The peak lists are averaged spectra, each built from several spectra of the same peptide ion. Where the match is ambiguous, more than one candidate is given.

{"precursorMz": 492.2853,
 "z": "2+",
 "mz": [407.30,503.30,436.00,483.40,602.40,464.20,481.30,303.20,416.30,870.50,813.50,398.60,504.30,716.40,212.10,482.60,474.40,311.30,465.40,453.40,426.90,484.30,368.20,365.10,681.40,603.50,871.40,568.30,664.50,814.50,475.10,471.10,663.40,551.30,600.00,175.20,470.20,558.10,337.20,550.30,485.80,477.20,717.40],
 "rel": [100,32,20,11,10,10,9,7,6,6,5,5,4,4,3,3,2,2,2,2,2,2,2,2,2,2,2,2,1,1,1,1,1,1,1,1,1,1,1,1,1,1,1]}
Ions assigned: 303.20 [y(3)] | 407.30 [y(8)²⁺] | 416.30 [y(4)] | 426.90 [y(9)-H2O²⁺] | 436.00 [y(9)²⁺] | 453.40 [a(5)] | 464.20 [b(5)-NH3] | 465.40 [b(5)-NH3 iso1] | 481.30 [b(5)] | 483.40 [parent-H2O²⁺] | 503.30 [y(5)] | 504.30 [y(5) iso1] | 568.30 [b(6)] | 602.40 [y(6)] | 603.50 [y(6) iso1] | 681.40 [b(7)] | 716.40 [y(7)] | 717.40 [y(7) iso1] | 813.50 [y(8)] | 814.50 [y(8) iso1] | 870.50 [y(9)] | 871.40 [y(9) iso1]
Peptide matches:
  IGPNVSIGAR (confident)
Modified residues: none | Formula: C42H74N14O13 | Calculated mass: 982.5560 Da | Matched intensity: 87% | Bond coverage: 7 of 9 | From protein: Probable mannose-1-phosphate guanyltransferase (SPBC13G1.02, O60064) | Species: Schizosaccharomyces pombe

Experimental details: The sample was sourced from Schizosaccharomyces pombe. Ions fragmented via CID. Fragment masses are of low resolution, good to about 0.5 m/z.